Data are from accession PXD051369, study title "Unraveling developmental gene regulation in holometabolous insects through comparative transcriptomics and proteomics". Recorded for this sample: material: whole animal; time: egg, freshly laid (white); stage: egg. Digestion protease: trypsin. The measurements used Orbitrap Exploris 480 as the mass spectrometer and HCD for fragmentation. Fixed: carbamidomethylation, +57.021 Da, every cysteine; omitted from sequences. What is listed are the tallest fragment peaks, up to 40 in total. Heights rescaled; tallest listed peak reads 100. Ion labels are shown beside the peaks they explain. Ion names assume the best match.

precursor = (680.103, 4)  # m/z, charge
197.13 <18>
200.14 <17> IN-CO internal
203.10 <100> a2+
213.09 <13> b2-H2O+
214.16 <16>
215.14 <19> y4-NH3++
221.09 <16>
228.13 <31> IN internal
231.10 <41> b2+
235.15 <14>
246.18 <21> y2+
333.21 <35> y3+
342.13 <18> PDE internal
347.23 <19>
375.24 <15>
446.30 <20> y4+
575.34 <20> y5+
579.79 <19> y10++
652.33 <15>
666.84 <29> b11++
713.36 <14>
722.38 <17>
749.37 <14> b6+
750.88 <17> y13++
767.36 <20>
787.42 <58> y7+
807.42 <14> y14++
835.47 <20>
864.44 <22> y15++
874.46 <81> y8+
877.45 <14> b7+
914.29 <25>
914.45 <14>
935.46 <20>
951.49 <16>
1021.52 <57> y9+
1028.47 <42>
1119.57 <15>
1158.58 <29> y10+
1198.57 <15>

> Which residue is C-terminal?
Residue: lysine (K).

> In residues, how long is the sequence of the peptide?
23 residues long.

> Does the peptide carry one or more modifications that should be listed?
No, nothing to report.

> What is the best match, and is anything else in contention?
1) TEKDKFQINLDVQHFSPDEISVK, very high, 99%

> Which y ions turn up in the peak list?
y2, y3, y4, y5, y7, y8, y9, y10, y13, y14 and y15.

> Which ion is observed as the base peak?
It is a2+ at m/z 203.10: the first 2 residues (TE), charge 1+, minus CO.